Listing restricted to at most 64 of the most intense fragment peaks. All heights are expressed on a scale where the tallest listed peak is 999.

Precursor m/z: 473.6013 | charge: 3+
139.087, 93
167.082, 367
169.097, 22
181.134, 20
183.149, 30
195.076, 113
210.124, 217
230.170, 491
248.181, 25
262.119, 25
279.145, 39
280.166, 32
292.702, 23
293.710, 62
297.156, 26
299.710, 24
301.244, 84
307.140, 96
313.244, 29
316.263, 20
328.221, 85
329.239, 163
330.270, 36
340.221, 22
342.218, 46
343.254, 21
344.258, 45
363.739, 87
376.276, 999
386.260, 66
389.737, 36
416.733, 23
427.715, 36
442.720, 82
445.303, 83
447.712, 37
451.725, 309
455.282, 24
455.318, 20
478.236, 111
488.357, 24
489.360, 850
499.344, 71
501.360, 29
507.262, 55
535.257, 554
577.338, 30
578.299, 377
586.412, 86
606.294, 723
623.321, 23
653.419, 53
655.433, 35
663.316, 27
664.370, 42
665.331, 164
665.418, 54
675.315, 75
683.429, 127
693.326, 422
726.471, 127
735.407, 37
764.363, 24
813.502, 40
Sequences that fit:
1. (tmt)-VC(mmts)GASAS(-h2o)PLK(tmt) - fairly high
Chemical formula: C56[13C]8H109N13[15N]2O16S2 | Monoisotopic mass: 1417.7827 Da | Explained intensity: 74% | Cleavages seen: 9 of 9 | Precursor neutral mass: 1417.782 Da | Residues the ladder does not order: none
Assigned peaks: 139.09: int. S(-h2o)P-CO, 167.08: int. S(-h2o)P, 230.17: tag ion, 280.17: int. S(-h2o)PL, 293.71: y3^2, 301.24: a1, 328.22: y4^2, 329.24: b1, 363.74: y5^2, 376.28: y1, 478.24: b2, 489.36: y2, 507.26: a3, 535.26: b3, 578.30: a4, 586.41: y3, 606.29: b4, 655.43: y4, 665.33: a5, 675.32: b5-H2O, 693.33: b5, 726.47: y5, 764.36: b6, 813.50: y6

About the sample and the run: Source species: Mus musculus. Tissue proteins extracted, trypsin digested, TMT 10-plex labeled and pooled; acetyl-lysine immunoaffinity enrichment, then TiO2 phosphopeptide enrichment of flow-through; 2D nanoLC-MS/MS on Dionex UltiMate 3000 with Orbitrap Fusion Lumos, MS2 quantification. The sample: strain: C57BL/6J; material: quadriceps muscle; extract: TiO2 phosphopeptide enrichment (acetyl-lysine flow-through); sex: male; mixed groups: young, aged, aged + Corylin, pooled reference. Proteins were cut into peptides with trypsin. Mass spectrometer used: Orbitrap Fusion Lumos.